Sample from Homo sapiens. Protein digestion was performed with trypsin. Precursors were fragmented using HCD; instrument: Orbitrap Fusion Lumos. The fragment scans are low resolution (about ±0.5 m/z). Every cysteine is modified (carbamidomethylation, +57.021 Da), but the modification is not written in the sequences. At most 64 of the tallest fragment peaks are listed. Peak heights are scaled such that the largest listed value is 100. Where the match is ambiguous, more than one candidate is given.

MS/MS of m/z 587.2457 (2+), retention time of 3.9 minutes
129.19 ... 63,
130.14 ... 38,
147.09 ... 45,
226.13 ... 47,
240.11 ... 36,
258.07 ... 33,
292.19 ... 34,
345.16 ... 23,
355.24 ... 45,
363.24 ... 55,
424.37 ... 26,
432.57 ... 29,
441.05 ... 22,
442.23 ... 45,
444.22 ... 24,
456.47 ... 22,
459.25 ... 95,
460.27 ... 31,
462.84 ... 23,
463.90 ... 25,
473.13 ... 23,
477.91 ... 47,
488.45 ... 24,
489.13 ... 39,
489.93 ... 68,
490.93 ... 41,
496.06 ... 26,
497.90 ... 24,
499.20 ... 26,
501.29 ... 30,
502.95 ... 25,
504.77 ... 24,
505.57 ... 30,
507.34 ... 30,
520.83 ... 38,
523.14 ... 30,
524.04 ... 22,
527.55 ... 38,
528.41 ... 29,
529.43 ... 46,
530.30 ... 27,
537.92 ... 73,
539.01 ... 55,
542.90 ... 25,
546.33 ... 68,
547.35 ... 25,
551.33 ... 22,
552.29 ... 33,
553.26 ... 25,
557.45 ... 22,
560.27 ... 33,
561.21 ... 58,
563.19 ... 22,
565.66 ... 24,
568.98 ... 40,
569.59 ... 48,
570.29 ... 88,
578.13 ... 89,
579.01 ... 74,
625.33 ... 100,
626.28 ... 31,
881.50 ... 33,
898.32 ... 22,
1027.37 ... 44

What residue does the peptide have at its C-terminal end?
It is lysine (K).

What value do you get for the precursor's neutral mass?
A neutral mass of 1172.477 Da follows from (m/z − 1.00728) × 2.

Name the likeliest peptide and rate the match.
CDRDTYSEK, probability 0.99

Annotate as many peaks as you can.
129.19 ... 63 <y1-H2O+>,
130.14 ... 38 <unassigned>,
147.09 ... 45 <y1+>,
226.13 ... 47 <unassigned>,
240.11 ... 36 <unassigned>,
258.07 ... 33 <b2-H2O+>,
292.19 ... 34 <unassigned>,
345.16 ... 23 <y3-H2O+>,
355.24 ... 45 <unassigned>,
363.24 ... 55 <y3+>,
424.37 ... 26 <unassigned>,
432.57 ... 29 <unassigned>,
441.05 ... 22 <unassigned>,
442.23 ... 45 <unassigned>,
444.22 ... 24 <unassigned>,
456.47 ... 22 <unassigned>,
459.25 ... 95 <unassigned>,
460.27 ... 31 <unassigned>,
462.84 ... 23 <unassigned>,
463.90 ... 25 <unassigned>,
473.13 ... 23 <unassigned>,
477.91 ... 47 <unassigned>,
488.45 ... 24 <unassigned>,
489.13 ... 39 <unassigned>,
489.93 ... 68 <unassigned>,
490.93 ... 41 <unassigned>,
496.06 ... 26 <unassigned>,
497.90 ... 24 <unassigned>,
499.20 ... 26 <unassigned>,
501.29 ... 30 <unassigned>,
502.95 ... 25 <unassigned>,
504.77 ... 24 <unassigned>,
505.57 ... 30 <unassigned>,
507.34 ... 30 <y8++>,
520.83 ... 38 <unassigned>,
523.14 ... 30 <unassigned>,
524.04 ... 22 <unassigned>,
527.55 ... 38 <unassigned>,
528.41 ... 29 <unassigned>,
529.43 ... 46 <unassigned>,
530.30 ... 27 <unassigned>,
537.92 ... 73 <unassigned>,
539.01 ... 55 <unassigned>,
542.90 ... 25 <unassigned>,
546.33 ... 68 <unassigned>,
547.35 ... 25 <unassigned>,
551.33 ... 22 <unassigned>,
552.29 ... 33 <unassigned>,
553.26 ... 25 <unassigned>,
557.45 ... 22 <unassigned>,
560.27 ... 33 <unassigned>,
561.21 ... 58 <unassigned>,
563.19 ... 22 <unassigned>,
565.66 ... 24 <unassigned>,
568.98 ... 40 <unassigned>,
569.59 ... 48 <unassigned>,
570.29 ... 88 <unassigned>,
578.13 ... 89 <p-H2O++>,
579.01 ... 74 <unassigned>,
625.33 ... 100 <unassigned>,
626.28 ... 31 <unassigned>,
881.50 ... 33 <unassigned>,
898.32 ... 22 <y7+ or b7+>,
1027.37 ... 44 <b8+>

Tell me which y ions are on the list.
y1, y3 and y8.